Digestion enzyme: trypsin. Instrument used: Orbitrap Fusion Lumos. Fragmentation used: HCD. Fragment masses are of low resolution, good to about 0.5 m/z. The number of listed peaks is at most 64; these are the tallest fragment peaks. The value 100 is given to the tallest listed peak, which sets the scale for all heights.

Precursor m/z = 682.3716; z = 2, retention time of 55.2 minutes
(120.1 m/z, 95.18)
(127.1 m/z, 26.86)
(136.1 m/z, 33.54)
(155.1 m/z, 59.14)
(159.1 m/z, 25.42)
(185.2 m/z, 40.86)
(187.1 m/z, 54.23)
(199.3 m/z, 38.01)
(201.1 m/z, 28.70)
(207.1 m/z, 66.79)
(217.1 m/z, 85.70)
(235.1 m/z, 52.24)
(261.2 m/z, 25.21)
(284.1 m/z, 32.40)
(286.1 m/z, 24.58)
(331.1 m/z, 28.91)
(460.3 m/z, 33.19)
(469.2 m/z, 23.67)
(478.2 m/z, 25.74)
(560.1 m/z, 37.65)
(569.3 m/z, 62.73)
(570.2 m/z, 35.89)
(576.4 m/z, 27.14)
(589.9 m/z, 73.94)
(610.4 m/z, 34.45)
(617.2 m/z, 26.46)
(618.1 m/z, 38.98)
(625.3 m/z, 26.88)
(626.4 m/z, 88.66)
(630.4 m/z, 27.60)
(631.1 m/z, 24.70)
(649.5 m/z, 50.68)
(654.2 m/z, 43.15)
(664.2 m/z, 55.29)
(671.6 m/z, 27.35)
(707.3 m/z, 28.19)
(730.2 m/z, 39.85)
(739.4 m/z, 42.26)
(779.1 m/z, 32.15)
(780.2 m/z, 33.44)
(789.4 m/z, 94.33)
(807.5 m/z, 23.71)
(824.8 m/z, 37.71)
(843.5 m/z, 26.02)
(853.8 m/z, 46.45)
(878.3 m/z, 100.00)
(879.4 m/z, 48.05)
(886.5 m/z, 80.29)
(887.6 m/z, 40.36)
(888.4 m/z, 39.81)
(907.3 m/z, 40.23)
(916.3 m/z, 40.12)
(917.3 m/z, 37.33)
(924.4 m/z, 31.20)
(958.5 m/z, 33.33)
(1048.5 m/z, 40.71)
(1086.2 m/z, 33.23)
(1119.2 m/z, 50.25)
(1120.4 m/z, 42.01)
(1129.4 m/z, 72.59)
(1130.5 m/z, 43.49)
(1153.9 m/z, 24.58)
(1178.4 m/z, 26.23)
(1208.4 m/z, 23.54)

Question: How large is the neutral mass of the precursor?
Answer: The expression (m/z − 1.00728) × 2 evaluates to 1362.729 Da.

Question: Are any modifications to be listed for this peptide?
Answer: Modified: yes (a heavy SILAC label on K13).

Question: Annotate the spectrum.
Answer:
* 155.1 = y_1 +K[+8.0142]
* 569.3 = y_5
* 626.4 = y_6 +G
* 739.4 = y_7 +L
* 886.5 = y_8 +F
* 235.1 = b_2 +FS
* 478.2 = b_5 +DGA
* 625.3 = b_6 +F
* 217.1 = b_2-H2O
* 207.1 = a_2
* 887.6 = y_8 iso1

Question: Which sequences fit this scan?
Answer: FSDGAFLGVTTLK[+8.0142]
Confidence: confident, 99%
Other contenders: n/a

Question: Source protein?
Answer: Chondroadherin (CHAD, A0A8D0ZWX7), residues 259 to 271 (not unique: other genes encoding it, 1).

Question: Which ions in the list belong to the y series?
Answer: y1, y5, y6, y7 and y8.

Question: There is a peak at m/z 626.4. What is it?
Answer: The peak at m/z 626.4 is y_6: the last 6 residues (GVTTLK), charge 1+.